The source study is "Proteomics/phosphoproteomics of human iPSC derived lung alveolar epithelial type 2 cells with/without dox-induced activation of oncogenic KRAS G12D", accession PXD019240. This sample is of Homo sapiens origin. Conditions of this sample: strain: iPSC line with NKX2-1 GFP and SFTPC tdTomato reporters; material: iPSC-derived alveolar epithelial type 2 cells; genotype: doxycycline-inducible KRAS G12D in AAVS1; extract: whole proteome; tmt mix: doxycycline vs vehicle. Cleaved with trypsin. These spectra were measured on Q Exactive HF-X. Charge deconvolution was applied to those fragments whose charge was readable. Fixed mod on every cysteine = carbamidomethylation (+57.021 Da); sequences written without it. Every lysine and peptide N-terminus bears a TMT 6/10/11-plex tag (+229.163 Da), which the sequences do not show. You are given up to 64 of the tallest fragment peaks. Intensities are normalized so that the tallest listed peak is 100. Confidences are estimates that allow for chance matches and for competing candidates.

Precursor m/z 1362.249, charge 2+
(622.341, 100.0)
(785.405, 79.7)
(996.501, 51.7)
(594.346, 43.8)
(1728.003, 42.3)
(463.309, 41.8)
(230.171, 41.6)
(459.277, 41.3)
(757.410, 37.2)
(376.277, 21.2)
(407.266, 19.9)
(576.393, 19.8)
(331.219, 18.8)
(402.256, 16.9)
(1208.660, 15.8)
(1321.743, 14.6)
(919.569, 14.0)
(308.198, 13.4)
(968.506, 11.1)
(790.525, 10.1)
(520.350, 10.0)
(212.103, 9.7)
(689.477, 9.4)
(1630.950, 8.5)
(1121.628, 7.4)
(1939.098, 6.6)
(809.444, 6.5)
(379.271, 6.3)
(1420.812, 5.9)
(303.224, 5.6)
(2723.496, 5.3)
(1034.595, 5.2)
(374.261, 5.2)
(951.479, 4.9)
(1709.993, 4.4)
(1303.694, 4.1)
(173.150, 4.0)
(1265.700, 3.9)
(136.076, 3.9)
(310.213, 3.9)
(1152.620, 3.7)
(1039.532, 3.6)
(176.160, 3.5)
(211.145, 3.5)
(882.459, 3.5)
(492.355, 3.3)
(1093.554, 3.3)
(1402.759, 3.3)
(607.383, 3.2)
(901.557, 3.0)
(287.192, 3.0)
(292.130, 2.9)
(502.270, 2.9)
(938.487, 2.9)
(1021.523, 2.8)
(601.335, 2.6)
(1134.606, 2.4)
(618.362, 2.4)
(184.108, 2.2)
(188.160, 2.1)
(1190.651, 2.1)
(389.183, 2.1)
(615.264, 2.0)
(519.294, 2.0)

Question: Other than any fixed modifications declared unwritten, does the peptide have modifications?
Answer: Nope.

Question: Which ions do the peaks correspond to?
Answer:
mz,ion
376.277,y1 +K
463.309,y2 +S
576.393,y3 +I
689.477,y4 +L
790.525,y5 +T
919.569,y6 +E
1034.595,y7 +D
1121.628,y8 +S
1208.660,y9 +S
1321.743,y10 +L
1420.812,y11 +V
1630.950,y13 +PL
1728.003,y14 +P
1939.098,y16 +PN
331.219,b1 +T
402.256,b2 +A
459.277,b3 +G
622.341,b4 +Y
785.405,b5 +Y
882.459,b6 +P
996.501,b7 +N
1093.554,b8 +P
1303.694,b10 +PL
1402.759,b11 +V
901.557,y6-H2O
1190.651,y9-H2O
1709.993,y14-H2O
1152.620,y19-H2O^2+
303.224,a1
374.261,a2
594.346,a4
757.410,a5
968.506,a7
2723.496,prec
184.108,PN-CO internal
211.145,PL internal
212.103,PN internal
292.130,AGY internal
308.198,PPL internal
310.213,PLV internal
407.266,PPLV internal
519.294,PNPPL internal
520.350,PPLVL internal
607.383,PPLVLS internal
618.362,PNPPLV internal
136.076,Y immonium
230.171,whole tag

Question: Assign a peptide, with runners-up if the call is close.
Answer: TAGYYPNPPLVLSSDETLISK
Estimated confidence: almost certain
Could also be: none found

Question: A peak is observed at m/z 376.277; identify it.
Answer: Ion: y1. m/z: 376.277. Corresponds to the last residue (K), charge 1+.

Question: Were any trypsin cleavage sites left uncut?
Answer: Missed sites: 0.

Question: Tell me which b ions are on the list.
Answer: b1, b2, b3, b4, b5, b6, b7, b8, b10 and b11.